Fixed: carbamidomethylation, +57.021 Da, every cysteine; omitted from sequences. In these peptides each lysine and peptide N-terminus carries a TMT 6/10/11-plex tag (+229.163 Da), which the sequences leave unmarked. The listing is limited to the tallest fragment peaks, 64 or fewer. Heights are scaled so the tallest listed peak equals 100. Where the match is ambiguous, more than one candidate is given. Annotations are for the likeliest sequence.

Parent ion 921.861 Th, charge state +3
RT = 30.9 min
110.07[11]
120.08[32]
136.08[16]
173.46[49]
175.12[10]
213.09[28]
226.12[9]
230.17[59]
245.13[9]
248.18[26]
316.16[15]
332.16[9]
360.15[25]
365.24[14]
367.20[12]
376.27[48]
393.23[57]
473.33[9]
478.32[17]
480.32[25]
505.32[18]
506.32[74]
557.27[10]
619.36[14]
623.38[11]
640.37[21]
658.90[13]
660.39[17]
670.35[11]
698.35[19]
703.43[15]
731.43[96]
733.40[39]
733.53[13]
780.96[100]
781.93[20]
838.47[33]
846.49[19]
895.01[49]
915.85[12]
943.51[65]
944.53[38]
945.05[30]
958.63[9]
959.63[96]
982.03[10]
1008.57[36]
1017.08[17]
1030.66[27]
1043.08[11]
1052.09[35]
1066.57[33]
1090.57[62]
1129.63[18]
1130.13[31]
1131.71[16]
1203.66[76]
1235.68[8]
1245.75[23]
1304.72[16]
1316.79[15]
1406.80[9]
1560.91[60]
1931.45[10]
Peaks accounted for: 376.27 (y1), 733.53 (y2), 959.63 (y4), 480.32 (y4++), 1030.66 (y5), 1131.71 (y6), 1245.75 (y7), 623.38 (y7++), 1316.79 (y8), 658.90 (y8++), 1560.91 (y10), 780.96 (y10++), 1017.08 (y14++), 1129.63 (y17++), 393.23 (b1), 506.32 (b2), 660.39 (b4), 731.43 (b5), 943.51 (b7), 1090.57 (b8), 1203.66 (b9), 365.24 (a1), 478.32 (a2), 703.43 (a5), 915.85 (p-H2O+++), 213.09 (internal PD), 226.12 (internal PGA), 245.13 (internal PF), 316.16 (internal PFA), 360.15 (internal PDF), 120.08 (F immonium), 136.08 (Y immonium), 230.17 (whole tag), 1130.13 (y17++ isotope)
Peptide call: YLPGAPDFIPFANTAPEKK
Confidence: very strong, 99%
PTMs: only the fixed ones
Chemical formula: C123[13C]12H206N25[15N]3O33
Calculated mass: 2762.5616 Da
Backbone bonds with an ion: 14 of 18
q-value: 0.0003
Species: Chaetomium thermophilum
Order taken from the database: P3-G4, P6-D7, P10-F11, P16-E17

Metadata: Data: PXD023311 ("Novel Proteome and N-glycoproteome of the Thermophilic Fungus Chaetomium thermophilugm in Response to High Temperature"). Derived from Thermochaetoides thermophila. Conditions of this sample: strain: CGMCC 3.17990; material: mycelium; medium: CCM medium; time: 3 days growth; temperature: 30, 50 and 55 °C mixed in one TMT set; fraction: 8. Proteolytic enzyme: trypsin. How were the spectra acquired? On Q Exactive Plus, using HCD.